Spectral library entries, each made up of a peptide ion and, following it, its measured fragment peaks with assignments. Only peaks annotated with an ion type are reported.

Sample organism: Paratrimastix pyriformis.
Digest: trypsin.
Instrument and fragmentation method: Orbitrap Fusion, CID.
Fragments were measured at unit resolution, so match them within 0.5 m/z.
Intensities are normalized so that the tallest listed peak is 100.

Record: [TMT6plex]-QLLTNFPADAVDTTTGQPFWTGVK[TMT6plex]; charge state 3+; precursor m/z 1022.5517
358.2	8	b(1)
376.3	43	y(1)
515.4	23	y(3)-NH3
532.4	59	y(3)
533.2	14	y(3) isotope
596.5	9	y(8)^2
850.1	30	b(14)-H2O^2
859.1	11	b(14)^2
946.5	31	b(6)
947.5	17	b(6) isotope
966.5	9	y(6)
993.1	9	b(17)-H2O^2
1063.6	100	y(7)
1191.6	9	y(8)
1230.8	8	y(9)-H2O
1248.8	23	y(9)
1249.8	16	y(9) isotope
1615.8	11	b(13)
Confidence: high

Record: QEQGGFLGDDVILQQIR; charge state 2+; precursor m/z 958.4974
369.1	7	b(3)-NH3
386.1	7	b(3)
416.3	25	y(3)
417.2	10	y(3) isotope
483.1	34	b(5)-NH3
544.3	43	y(4)
545.3	20	y(4) isotope
630.2	46	b(6)-NH3
631.1	15	b(6)-NH3 isotope
647.2	9	b(6)
657.4	100	y(5)
743.3	29	b(7)-NH3
744.4	7	b(7)-NH3 isotope
760.4	12	b(7)
761.2	7	b(7) isotope
770.4	35	y(6)
869.5	10	y(7)
914.4	8	b(9)-H2O
949.4	28	precursor-H2O^2
984.4	9	y(8)
1030.4	10	b(10)-NH3
1099.6	15	y(9)
1129.6	28	b(11)-NH3
1130.5	21	b(11)-NH3 isotope
1146.5	7	b(11)
1156.7	79	y(10)
1242.7	35	b(12)-NH3
1243.7	12	b(12)-NH3 isotope
1269.8	35	y(11)
1372.8	10	b(13)
1416.9	8	y(12)
1724.9	6	b(16)-NH3
Confidence: high

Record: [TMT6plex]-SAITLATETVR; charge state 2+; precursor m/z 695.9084
289.3	8	a(1)
317.3	27	b(1)
360.3	15	a(2)
370.3	6	b(2)-H2O
375.3	48	y(3)
376.1	4	y(3) isotope
388.3	51	b(2)
389.3	4	b(2) isotope
473.4	45	a(3)
501.4	53	b(3)
504.3	5	y(4)
584.4	24	b(4)-H2O
602.3	49	b(4)
605.3	16	y(5)
686.9	100	precursor-H2O^2
715.5	41	b(5)
786.6	64	b(6)
789.4	22	y(7)
887.6	26	b(7)
890.6	86	y(8)
985.6	4	y(9)-H2O
998.7	21	b(8)-H2O
1003.7	45	y(9)
1016.7	44	b(8)
1074.8	46	y(10)
1099.7	21	b(9)-H2O
1117.8	24	b(9)
1216.8	4	b(10)
Confidence: high